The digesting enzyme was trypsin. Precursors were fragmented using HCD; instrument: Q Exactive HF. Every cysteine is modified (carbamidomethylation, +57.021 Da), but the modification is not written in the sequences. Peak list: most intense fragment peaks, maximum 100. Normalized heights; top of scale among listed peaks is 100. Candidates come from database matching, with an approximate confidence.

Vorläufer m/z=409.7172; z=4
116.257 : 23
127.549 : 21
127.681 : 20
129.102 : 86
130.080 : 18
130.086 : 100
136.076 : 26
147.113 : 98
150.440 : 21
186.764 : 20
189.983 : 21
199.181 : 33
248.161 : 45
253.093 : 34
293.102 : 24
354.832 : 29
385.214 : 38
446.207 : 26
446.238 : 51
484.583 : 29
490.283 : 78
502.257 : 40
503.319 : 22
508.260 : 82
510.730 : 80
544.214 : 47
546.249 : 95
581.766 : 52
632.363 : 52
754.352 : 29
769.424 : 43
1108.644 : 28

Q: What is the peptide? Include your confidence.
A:
1. LADHGYPLHEAAITK | 0.99

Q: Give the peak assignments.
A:
- y1-NH3, 130.086
- y1, 147.113
- y1-H2O, 129.102
- y14³⁺, 508.260
- y9²⁺, 490.283
- y6, 632.363
- y12³⁺, 446.238
- y2, 248.161
- y7, 769.424
- y7²⁺, 385.214
- int(DH), 253.093
- y13³⁺, 484.583
- b7, 754.352
- Imm-Y, 136.076
- y5, 503.319

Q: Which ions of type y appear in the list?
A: y1, y2, y5, y6, y7, y9, y12, y13 and y14.

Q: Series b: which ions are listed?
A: b7.

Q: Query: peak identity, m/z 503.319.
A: m/z 503.319, ion y5, the last 5 residues (AAITK), charge 1+.